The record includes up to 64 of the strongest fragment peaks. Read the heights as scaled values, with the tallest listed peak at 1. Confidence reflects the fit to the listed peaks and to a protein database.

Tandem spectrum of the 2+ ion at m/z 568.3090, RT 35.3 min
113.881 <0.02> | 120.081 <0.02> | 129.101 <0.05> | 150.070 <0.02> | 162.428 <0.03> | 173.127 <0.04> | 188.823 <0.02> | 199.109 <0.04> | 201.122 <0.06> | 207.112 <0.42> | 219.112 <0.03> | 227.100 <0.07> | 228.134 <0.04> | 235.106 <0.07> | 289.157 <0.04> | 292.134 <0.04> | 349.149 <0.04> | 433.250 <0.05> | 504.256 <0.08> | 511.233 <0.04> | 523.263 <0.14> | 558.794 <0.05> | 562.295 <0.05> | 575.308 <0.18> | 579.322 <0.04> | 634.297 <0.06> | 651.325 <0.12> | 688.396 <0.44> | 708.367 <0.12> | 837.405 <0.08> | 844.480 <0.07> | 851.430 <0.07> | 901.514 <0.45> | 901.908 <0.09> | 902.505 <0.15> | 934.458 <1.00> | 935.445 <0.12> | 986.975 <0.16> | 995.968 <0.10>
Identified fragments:
575.308 y6
688.396 y7 +L
844.480 y9 +GV
901.514 y10 +G
235.106 b2 +SF
292.134 b3 +G
349.149 b4 +G
129.101 y1-H2O
201.122 y2-NH3
207.112 a2
120.081 imm. F
Proposed sequence: SFGGVLAASQAK
Est. probability: 0.90
Close rivals: none found
Modifications: none
Precursor error: +0.1 ppm
Matched intensity: 39%
Backbone bonds with an ion: 5 of 11
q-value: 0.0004
From protein: Serine/threonine-protein kinase hippo (hpo, Q8T0S6)
Protein's organism: Drosophila melanogaster
Measured neutral mass: 1134.603 Da
Order taken from the database: S1-F2, A7-K12
Probable second peptide in the scan: ISPEELYQR [z=2] - y4 579.322, y5 708.367, y6 837.405, y7 934.458

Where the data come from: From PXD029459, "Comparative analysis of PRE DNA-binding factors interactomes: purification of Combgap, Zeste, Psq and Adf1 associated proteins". The sample was prepared from Drosophila melanogaster. Sample details: strain: S2 cells; material: nuclear extract; extract: immunoprecipitation eluate. The peptides come from proteins digested with trypsin. Instrument: Orbitrap Fusion Lumos.